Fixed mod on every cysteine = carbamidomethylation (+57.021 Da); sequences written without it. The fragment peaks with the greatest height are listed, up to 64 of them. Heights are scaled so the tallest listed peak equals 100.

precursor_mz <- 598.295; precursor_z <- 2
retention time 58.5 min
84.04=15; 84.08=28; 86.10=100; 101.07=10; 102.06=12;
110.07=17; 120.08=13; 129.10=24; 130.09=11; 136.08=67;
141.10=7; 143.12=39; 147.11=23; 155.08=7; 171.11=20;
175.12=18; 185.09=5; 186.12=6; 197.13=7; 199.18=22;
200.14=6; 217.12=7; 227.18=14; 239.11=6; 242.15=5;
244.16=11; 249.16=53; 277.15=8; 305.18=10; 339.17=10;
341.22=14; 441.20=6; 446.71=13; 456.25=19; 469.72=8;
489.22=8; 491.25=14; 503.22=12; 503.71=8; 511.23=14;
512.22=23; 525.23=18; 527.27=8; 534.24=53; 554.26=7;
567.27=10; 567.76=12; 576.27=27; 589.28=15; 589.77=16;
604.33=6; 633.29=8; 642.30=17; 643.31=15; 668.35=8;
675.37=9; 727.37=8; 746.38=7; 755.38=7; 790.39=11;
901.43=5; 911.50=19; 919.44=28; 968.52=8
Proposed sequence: YIEDAIGESAK [confident, 99%]
Formula: C52H82N12O20
Theoretical neutral mass: 1194.5768 Da
Share of listed intensity explained: 42%
Source protein: Vesicular glutamate transporter 1 (Slc17a7, Q3TXX4)
Protein positions: 273-283
Annotation:
mz,ion
84.04,imm. E-H2O
84.08,imm. K-NH3
86.10,imm. L/I
102.06,imm. E
129.10,y_1-H2O
130.09,y_1-NH3
136.08,imm. Y
147.11,y_1
200.14,y_2-H2O
242.15,int AIG
249.16,a_2
277.15,b_2
305.18,y_3
491.25,y_5
604.33,y_6
675.37,y_7
790.39,y_8
901.43,y_9-H2O
919.44,y_9

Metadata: The sample was sourced from Mus musculus. Conditions of this sample: genotype: wild type. The sample was digested using trypsin. Mass spectrometer: Q Exactive Plus. Fragmentation method: HCD.